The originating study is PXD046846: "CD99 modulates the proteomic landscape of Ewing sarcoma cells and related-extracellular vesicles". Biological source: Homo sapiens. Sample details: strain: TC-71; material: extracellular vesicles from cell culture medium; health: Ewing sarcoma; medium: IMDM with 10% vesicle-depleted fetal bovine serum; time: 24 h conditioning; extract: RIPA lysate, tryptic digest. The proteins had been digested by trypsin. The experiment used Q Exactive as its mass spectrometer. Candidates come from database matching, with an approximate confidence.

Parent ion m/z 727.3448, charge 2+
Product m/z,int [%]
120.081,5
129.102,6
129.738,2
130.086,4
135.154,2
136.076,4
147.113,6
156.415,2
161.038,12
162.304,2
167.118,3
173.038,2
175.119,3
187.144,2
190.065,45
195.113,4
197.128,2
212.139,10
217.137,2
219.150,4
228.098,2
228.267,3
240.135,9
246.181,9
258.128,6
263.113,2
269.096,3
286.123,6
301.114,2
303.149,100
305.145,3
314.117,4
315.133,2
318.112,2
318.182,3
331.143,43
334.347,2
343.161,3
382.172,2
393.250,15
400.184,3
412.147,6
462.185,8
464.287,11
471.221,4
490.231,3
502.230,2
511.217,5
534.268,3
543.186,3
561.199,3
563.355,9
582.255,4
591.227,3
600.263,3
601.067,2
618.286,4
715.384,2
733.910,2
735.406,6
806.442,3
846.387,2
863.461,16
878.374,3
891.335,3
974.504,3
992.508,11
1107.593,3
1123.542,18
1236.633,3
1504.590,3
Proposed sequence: (+57.02)-C(+57.02)LMEGAGDVAFVK
Reliability: 70%
Precursor neutral mass: 1452.675 Da
Peak annotations: y1+ 147.11 | y2+ 246.18 | y3+ 393.25 | y4+ 464.29 | y5+ 563.36 | y7+ 735.41 | y8+ 806.44 | y9+ 863.46 | y10+ 992.51 | y11+ 1123.54 | y12+ 1236.63 | b2+ 331.14 | b3+ 462.19 | b4+ 591.23 | b8+ 891.34 | y1-H2O+ 129.10 | y1-NH3+ 130.09 | y10-H2O+ 974.50 | a1+ 190.07 | a2+ 303.15 | internal GAGD 301.11 | internal MEG 318.11 | internal VAF 318.18 | internal AGDV 343.16 | F immonium 120.08